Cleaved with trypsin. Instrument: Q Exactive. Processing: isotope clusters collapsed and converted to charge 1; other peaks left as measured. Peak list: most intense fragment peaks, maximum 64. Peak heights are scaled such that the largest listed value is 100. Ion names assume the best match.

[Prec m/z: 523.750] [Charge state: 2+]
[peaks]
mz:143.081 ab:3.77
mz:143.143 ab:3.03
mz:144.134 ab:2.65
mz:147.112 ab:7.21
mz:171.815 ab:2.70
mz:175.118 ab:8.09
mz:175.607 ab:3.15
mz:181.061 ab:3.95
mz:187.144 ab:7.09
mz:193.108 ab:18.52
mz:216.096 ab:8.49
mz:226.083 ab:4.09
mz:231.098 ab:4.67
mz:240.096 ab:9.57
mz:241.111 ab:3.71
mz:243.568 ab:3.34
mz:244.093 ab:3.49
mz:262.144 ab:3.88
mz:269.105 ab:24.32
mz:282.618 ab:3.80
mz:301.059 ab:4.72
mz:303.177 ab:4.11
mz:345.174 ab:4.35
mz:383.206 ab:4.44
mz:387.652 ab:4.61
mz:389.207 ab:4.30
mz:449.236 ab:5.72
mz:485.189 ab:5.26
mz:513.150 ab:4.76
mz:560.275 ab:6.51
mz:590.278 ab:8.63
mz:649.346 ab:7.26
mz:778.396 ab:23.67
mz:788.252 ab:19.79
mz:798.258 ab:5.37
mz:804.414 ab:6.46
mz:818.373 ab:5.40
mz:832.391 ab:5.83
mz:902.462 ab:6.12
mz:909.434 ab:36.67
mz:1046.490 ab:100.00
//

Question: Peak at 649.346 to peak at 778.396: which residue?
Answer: The match is glutamate (E): gap 129.050, residue mass 129.043.

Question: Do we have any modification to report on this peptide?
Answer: The answer is no.

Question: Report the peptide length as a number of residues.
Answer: 9 residues long.

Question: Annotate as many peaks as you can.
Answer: 147.112 = y1, 241.111 = a2, 269.105 = b2, 345.174 = y3-NH3, 449.236 = y4, 485.189 = b4, 649.346 = y6, 778.396 = y7, 909.434 = y8, 1046.490 = parent

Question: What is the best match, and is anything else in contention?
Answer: HMESLSQSK, very high

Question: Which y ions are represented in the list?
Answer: y1, y4, y6, y7 and y8.

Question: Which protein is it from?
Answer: Enhancer of mRNA-decapping protein 3 (EDC3, Q96F86), residues 145 to 153.

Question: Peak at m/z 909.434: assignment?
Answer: The annotation at m/z 909.434 is y8, which stands for the last 8 residues (MESLSQSK), charge 1+.

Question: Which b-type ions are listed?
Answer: b2 and b4.